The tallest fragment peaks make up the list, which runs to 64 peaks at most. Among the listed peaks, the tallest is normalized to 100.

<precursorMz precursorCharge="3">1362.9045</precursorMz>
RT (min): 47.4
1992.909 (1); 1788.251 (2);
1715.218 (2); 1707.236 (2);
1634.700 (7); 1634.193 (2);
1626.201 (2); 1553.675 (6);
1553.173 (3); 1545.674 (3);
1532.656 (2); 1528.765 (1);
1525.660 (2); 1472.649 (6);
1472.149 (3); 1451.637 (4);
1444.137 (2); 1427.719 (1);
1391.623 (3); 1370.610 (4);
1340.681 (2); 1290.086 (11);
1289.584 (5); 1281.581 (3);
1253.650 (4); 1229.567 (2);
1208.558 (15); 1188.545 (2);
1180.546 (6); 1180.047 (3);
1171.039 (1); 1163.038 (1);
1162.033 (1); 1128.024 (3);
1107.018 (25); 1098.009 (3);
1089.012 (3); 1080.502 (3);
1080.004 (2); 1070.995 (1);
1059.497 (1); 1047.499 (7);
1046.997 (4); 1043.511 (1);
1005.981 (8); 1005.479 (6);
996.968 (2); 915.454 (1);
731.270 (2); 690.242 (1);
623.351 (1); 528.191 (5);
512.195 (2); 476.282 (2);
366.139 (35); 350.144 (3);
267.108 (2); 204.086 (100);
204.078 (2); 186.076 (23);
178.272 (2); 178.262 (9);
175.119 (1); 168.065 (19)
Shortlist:
  HENTTSSPIQYEFSLTR with an N-glycan of about 2077 Da, composition not settled: very likely, 90%
Precursor neutral mass: 4085.692 Da
Matched peaks: 168.07 [HexNAc-2H2O oxonium]; 175.12 [y1]; 186.08 [HexNAc-H2O oxonium]; 204.09 [HexNAc oxonium]; 267.11 [b2]; 366.14 [HexHexNAc oxonium]; 476.28 [y4]; 512.20 [HexHexNAcFuc oxonium]; 528.19 [Hex2HexNAc oxonium]; 623.35 [y5]; 915.45 [y7]; 1005.48 [Y0++]; 1005.98 [Y0++ isotope]; 1043.51 [y8]; 1107.02 [Y1++]; 1180.05 [Y1+Fuc++]; 1180.55 [Y1+Fuc++ isotope]; 1208.56 [Y2++]; 1253.65 [y10]; 1281.58 [Y2+Fuc++]; 1289.58 [Y3++]; 1290.09 [Y3++ isotope]; 1340.68 [y11]; 1427.72 [y12]; 1451.64 [Y5++]; 1528.77 [y13]

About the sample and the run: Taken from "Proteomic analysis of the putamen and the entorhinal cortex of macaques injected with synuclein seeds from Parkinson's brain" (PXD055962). Sample conditions: organism: Papio (baboon). Digestion protease: trypsin. The mass spectrometer used was Orbitrap Fusion Lumos, with HCD as the fragmentation method.